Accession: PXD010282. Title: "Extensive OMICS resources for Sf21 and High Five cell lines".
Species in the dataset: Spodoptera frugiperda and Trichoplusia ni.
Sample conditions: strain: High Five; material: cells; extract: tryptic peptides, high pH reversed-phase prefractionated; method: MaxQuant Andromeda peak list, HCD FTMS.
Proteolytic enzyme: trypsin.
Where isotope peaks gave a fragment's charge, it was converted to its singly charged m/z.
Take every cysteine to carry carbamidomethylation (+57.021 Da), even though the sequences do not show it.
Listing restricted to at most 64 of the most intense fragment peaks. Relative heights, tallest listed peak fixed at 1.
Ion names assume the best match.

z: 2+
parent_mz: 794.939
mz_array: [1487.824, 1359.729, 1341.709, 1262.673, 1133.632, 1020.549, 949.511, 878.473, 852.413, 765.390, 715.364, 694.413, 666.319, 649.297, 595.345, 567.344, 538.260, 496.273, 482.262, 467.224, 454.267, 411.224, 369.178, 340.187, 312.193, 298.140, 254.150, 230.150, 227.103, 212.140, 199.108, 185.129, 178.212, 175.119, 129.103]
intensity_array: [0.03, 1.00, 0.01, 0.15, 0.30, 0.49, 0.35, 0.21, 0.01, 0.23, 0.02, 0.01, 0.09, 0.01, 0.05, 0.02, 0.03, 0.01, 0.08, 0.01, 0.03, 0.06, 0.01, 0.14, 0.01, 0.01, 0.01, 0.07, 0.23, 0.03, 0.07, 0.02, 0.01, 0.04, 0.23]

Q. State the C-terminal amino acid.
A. Residue: arginine (R).

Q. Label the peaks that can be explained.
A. 175.119 (y1); 467.224 (y3); 538.260 (y4); 666.319 (y5); 765.390 (y6); 878.473 (y7); 949.511 (y8); 1020.549 (y9); 1133.632 (y10); 1262.673 (y11); 1359.729 (y12); 1487.824 (y13); 230.150 (b2); 649.297 (y5-NH3); 1341.709 (y12-H2O); 212.140 (b2-H2O); 185.129 (internal IA); 199.108 (internal PE-CO); 227.103 (internal PE); 340.187 (internal PEI); 411.224 (internal PEIA); 482.262 (internal PEIAA); 595.345 (internal PEIAAI)

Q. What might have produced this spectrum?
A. {"TKPEIAAIVQAYER": 0.99}

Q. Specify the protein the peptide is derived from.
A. Annexin (SFRICE_029942, A0A2H1W009, Spodoptera frugiperda), residues 118 to 131; it is shared, with other genes numbering 2.